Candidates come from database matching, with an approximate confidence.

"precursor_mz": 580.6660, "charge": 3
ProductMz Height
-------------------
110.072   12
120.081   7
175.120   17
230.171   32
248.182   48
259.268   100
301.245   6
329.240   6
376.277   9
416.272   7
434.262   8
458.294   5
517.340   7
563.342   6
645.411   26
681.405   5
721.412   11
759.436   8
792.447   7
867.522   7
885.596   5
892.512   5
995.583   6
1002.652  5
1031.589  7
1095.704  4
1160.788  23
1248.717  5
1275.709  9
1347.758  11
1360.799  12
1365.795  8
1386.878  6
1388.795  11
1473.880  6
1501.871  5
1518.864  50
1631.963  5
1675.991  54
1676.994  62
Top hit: [+229.1629]-VSFTGAM[+15.9949]RPFLIR - 90%
Share of listed intensity explained: 27%
Source protein: Beta sliding clamp (dnaN, P05649)
Location: 349-361
Order taken from the database: T4-G5, M7-R8, P9-I12
Peak labels: 175.120 -> y1, 645.411 -> y5, 329.240 -> b1, 416.272 -> b2, 563.342 -> b3, 721.412 -> b5, 792.447 -> b6, 1347.758 -> y12-CH4SO, 1031.589 -> b8-CH4SO, 1275.709 -> b10-CH4SO, 1388.795 -> b11-CH4SO, 1501.871 -> b12-CH4SO, 301.245 -> a1, 120.081 -> imm. F, 230.171 -> whole tag

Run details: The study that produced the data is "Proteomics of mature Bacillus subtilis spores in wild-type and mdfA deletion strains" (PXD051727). The biological source of the sample is Bacillus subtilis PY79. Protein cleavage by trypsin. Analysis was carried out on Orbitrap Fusion.